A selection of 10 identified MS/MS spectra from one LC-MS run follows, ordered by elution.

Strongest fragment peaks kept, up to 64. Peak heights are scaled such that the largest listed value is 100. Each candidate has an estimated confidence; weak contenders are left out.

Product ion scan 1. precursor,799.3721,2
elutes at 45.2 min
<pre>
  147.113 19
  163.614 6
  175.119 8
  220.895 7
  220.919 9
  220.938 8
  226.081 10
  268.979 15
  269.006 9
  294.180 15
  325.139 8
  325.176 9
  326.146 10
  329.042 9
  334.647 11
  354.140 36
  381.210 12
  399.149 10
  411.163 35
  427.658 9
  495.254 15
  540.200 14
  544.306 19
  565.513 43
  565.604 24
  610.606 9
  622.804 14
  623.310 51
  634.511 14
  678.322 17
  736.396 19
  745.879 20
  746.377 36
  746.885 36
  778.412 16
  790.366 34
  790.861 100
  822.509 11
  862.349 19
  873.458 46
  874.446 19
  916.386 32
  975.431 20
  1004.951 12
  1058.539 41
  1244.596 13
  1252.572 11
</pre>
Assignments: y1+ = 147.113, b2+ = 226.081, y2+ = 294.180, a3+ = 326.146, b3+ = 354.140, y3+ = 381.210, b4+ = 411.163, y4+ = 495.254, b5+ = 540.200, y11++ = 622.804, y5+ = 623.310, y12-NH3++ = 678.322, y6+ = 736.396, parent-H2O++ = 790.366, parent-NH3++ = 790.861, b8+ = 862.349, y7+ = 873.458, b9+ = 975.431, y9+ = 1058.539, y11+ = 1244.596
Hits:
  [Gln->pyro-Glu]-QNQGEGQHLQNSFK (99%)
Source protein: Protein Daple (CCDC88C, Q9P219)
Species: Homo sapiens

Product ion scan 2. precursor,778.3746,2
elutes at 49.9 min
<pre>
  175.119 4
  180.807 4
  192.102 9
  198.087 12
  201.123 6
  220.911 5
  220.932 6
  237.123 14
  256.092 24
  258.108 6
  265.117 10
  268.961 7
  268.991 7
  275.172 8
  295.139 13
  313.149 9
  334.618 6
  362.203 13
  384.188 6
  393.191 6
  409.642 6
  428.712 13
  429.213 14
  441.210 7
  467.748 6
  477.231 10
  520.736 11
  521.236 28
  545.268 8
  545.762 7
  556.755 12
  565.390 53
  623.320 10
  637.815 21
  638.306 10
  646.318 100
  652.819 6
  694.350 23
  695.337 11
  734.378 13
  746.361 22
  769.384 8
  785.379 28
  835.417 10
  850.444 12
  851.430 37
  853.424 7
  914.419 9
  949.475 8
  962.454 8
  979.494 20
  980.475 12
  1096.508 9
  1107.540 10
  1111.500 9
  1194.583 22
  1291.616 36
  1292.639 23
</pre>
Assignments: y2-NH3+ = 201.123, a2+ = 237.123, b2+ = 265.117, y3+ = 275.172, int. PSQ-H2O = 295.139, int. PSQ = 313.149, y4+ = 362.203, int. PSQQ = 441.210, y5+ = 477.231, y11-H2O++ = 545.268, y11-NH3++ = 545.762, y13-NH3++ = 637.815, y13++ = 646.318, y7+ = 695.337, y9+ = 851.430, b9-H2O+ = 914.419, y10-NH3+ = 962.454, y10+ = 979.494, y11+ = 1107.540, y12+ = 1194.583, y13+ = 1291.616
Hits:
  YTPSQQGVAFN[Deamidated]SGAK (90%)
  YTPSQQ[Deamidated]GVAFNSGAK (10%)
Source protein: SNW domain-containing protein 1 (SNW1, Q13573)
Species: Homo sapiens

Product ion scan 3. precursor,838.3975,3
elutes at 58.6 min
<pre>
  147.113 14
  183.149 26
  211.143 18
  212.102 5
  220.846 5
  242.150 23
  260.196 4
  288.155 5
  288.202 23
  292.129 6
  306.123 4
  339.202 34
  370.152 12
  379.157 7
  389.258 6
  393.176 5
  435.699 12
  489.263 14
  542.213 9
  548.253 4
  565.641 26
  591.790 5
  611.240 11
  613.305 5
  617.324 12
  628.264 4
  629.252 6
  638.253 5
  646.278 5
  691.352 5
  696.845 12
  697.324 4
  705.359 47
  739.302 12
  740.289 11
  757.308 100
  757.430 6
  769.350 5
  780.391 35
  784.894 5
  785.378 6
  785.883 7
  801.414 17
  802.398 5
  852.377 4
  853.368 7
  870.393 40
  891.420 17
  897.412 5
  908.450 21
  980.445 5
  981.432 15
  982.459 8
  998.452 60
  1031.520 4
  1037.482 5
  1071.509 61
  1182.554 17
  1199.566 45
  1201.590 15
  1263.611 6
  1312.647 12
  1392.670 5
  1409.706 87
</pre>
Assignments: y1+ = 147.113, y2+ = 260.196, int. LQP = 339.202, y4+ = 489.263, y5+ = 617.324, y11-NH3++ = 696.845, y11++ = 705.359, y6+ = 780.391, y7-NH3+ = 891.420, y7+ = 908.450, y16-NH3++ = 982.459, y8+ = 1071.509, y9-NH3+ = 1182.554, y9+ = 1199.566, y10+ = 1312.647, y11-NH3+ = 1392.670, y11+ = 1409.706
Hits:
  [Acetyl]-M[Oxidation]TQNDSQLQPIQYQYQDNIK (90%)
Source protein: Chromosome-associated kinesin KIF4A (KIF4A, O95239)
Species: Homo sapiens

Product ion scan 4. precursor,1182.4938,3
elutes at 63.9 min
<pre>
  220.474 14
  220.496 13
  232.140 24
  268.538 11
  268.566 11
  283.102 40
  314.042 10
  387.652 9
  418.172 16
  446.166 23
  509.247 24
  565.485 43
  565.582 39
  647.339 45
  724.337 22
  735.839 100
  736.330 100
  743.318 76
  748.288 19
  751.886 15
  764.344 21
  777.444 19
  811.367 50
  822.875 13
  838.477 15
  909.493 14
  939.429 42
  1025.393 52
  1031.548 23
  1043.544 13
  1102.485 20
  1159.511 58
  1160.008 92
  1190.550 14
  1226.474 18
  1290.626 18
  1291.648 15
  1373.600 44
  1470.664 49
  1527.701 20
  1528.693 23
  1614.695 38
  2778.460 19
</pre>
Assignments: y2+ = 232.140, y5+ = 509.247, y7+ = 724.337, y14++ = 735.839, y15++ = 764.344, y8+ = 811.367, y9+ = 939.429, y10+ = 1102.485, y23++ = 1159.511, y23++ isotope = 1160.008, y13+ = 1373.600, y14+ = 1470.664, y15+ = 1527.701, y15+ isotope = 1528.693, y16+ = 1614.695
Hits:
  [Acetyl]-QGGYSQSNYNSPGSGQNYSGPPSSYQSSQGGYGR (90%)
Source protein: Interleukin enhancer-binding factor 3 (ILF3, Q12906)
Species: Homo sapiens

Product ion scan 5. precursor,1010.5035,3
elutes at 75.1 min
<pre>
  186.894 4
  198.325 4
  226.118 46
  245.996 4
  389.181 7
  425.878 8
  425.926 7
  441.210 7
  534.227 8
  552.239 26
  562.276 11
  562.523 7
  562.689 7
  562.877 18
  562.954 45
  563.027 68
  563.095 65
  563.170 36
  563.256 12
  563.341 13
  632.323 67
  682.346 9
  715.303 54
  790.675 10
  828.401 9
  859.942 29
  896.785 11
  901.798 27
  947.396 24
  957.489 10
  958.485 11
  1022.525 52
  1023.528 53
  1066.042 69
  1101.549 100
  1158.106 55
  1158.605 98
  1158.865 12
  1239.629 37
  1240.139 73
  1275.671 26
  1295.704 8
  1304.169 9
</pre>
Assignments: int. PQ = 226.118, int. PQY = 389.181, int. NTPQ = 441.210, b5-H2O+ = 534.227, b5+ = 552.239, y11++ = 632.323, b6+ = 715.303, b7+ = 828.401, y15++ = 859.942, y24+++ = 901.798, y18++ = 1022.525, y19++ = 1066.042, y20++ = 1101.549, y21++ = 1158.106, y21++ isotope = 1158.605, y22++ = 1239.629, y22++ isotope = 1240.139
Hits:
  [Gln->pyro-Glu]-QNTPQYLASPLDQEVVPC[Carbamidomethyl]TPSHVGRPR (90%)
Source protein: Histone-lysine N-methyltransferase, H3 lysine-79 specific (DOT1L, Q8TEK3)
Species: Homo sapiens

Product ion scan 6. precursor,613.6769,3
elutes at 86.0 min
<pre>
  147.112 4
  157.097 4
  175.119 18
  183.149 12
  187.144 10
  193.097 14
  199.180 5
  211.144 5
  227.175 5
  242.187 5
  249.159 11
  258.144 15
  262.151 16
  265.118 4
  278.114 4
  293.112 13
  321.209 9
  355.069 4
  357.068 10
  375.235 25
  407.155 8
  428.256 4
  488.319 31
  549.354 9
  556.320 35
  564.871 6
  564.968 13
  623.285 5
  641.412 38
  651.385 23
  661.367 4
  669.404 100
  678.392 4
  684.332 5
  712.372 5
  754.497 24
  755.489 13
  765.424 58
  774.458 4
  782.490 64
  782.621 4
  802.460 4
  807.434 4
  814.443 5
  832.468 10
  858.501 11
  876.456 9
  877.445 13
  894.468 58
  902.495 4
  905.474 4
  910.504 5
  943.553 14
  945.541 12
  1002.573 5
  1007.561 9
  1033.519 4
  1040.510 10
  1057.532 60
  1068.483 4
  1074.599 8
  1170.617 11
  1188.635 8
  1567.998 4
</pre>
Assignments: y1+ = 175.119, int. II-CO = 199.180, int. II = 227.175, y2+ = 262.151, int. YE-CO = 265.118, int. NY = 278.114, int. YE = 293.112, y3+ = 375.235, int. YEN = 407.155, y4+ = 488.319, b6+ = 556.320, a7+ = 641.412, y5+ = 651.385, b7+ = 669.404, a8+ = 754.497, y6+ = 765.424, b8+ = 782.490, y7-H2O+ = 876.456, y7-NH3+ = 877.445, y7+ = 894.468, y8-NH3+ = 1040.510, y8+ = 1057.532, b10+ = 1074.599, y9+ = 1170.617, b11+ = 1188.635
Hits:
  GRTIAGIIYENYLLSR (99%)
Source protein: Protein strawberry notch homolog 1 (SBNO1, A3KN83)
Species: Homo sapiens

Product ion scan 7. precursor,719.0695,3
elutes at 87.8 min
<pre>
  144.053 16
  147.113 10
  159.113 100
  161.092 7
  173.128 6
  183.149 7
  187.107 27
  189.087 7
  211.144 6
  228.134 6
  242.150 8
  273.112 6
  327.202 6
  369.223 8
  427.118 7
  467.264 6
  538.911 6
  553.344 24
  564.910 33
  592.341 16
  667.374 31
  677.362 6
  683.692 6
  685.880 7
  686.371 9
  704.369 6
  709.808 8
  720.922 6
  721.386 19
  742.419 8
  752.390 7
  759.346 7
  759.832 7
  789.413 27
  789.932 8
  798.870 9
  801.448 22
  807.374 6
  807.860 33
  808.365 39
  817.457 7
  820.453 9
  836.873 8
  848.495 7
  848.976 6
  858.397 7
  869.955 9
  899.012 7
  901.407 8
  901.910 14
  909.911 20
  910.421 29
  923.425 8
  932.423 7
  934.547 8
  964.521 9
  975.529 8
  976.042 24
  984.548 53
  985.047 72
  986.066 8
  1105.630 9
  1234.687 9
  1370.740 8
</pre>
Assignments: y1+ = 147.113, a2+ = 159.113, b2+ = 187.107, y5+ = 592.341, y12-NH3++ = 677.362, y12++ = 685.880, y6-NH3+ = 704.369, y6+ = 721.386, y13++ = 742.419, b16++ = 817.457, y7+ = 820.453, y15++ = 848.495, y16++ = 899.012, y18-H2O++ = 975.529, y18-NH3++ = 976.042, y18++ = 984.548, y18++ isotope = 985.047, y10+ = 1105.630, y12+ = 1370.740
Hits:
  SVGNTLVLHQTALVEAFNLK as its M+1 isotope (90%)

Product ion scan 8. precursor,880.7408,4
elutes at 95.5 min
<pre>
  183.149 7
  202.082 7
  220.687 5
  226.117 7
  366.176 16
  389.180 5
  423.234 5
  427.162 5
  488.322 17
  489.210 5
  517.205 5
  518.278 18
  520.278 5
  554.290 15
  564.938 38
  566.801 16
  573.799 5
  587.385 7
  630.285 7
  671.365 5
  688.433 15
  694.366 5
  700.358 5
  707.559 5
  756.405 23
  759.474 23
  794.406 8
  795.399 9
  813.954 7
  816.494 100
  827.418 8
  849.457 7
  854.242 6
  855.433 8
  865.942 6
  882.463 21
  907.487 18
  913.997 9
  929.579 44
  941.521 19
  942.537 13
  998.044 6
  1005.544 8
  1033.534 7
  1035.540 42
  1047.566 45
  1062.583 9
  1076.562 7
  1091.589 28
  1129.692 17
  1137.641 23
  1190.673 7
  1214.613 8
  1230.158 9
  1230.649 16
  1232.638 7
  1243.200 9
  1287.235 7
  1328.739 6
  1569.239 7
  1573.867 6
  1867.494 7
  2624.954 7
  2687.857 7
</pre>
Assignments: int. QP = 226.117, b4+ = 423.234, y4+ = 488.322, b9++ = 518.278, b10++ = 566.801, y5+ = 587.385, y6+ = 688.433, y7+ = 759.474, b7+ = 794.406, b14++ = 813.954, y8+ = 816.494, b8+ = 907.487, y9+ = 929.579, b9+ = 1035.540, b18++ = 1047.566, y11+ = 1129.692, y21++ = 1137.641, b22-H2O++ = 1230.158, b22-NH3++ = 1230.649
Hits:
  TLAHLEELQPLPQRPSPWPQASLLGATVTVLR as its M+1 isotope (85%)
  TLAHLEELQPLPQRPSPWPQ[Deamidated]ASLLGATVTVLR (5%)
Source protein: Integrator complex assembly factor BRAT1 (BRAT1, Q6PJG6)
Species: Homo sapiens

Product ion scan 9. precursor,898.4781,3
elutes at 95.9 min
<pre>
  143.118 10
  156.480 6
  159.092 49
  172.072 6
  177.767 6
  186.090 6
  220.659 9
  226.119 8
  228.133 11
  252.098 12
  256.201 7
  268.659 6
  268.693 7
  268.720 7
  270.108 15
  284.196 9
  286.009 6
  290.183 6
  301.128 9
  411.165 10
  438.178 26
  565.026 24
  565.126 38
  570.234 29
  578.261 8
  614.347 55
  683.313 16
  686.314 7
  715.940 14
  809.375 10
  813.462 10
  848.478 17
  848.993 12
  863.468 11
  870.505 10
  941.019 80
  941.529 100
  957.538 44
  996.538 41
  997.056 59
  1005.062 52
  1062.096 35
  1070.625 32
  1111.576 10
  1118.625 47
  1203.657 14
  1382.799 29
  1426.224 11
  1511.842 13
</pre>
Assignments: imm. W = 159.092, int. PQ = 226.119, int. NL = 228.133, int. WN = 301.128, y5+ = 614.347, y15++ = 848.478, y7+ = 870.505, y17++ = 941.019, y17++ isotope = 941.529, y8+ = 957.538, y18-NH3++ = 996.538, y18++ = 1005.062, y9+ = 1070.625, y20++ = 1118.625, y12+ = 1382.799, y13+ = 1511.842
Hits:
  [Acetyl]-QTWNLQGQALEQAIISQKPQLEK (90%)
Source protein: Tyrosine-protein kinase SYK (SYK, P43405)
Species: Homo sapiens

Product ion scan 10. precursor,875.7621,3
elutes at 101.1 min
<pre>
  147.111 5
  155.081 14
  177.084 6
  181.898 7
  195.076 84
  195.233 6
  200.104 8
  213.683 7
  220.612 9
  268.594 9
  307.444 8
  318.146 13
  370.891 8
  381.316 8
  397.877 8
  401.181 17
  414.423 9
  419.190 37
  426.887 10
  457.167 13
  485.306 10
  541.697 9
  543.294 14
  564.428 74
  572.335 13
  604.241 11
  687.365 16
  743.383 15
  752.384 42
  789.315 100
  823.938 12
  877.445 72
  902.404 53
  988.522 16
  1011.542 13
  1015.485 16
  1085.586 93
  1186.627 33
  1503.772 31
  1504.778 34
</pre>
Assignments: y1+ = 147.111, int. PGY = 318.146, int. PGYT = 419.190, y4+ = 485.306, y10++ = 543.294, y5+ = 572.335, y6+ = 687.365, y14-H2O++ = 743.383, y14++ = 752.384, y9+ = 988.522, y10+ = 1085.586, y11+ = 1186.627, y14+ = 1503.772, y14+ isotope = 1504.778
Hits:
  [Acetyl]-QMFDFQGLIPGYTPTTVDSPLQK (90%)
Source protein: Chromodomain-helicase-DNA-binding protein 7 (CHD7, Q9P2D1)
Species: Homo sapiens

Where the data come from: Sample source (organism): Homo sapiens. Sample conditions: strain: NB4; material: cells; medium: RPMI-1640; method: label-free nanoLC-MS/MS, Q Exactive, Top10 HCD. Proteins were subjected to digestion with trypsin. Which fragmentation method? HCD.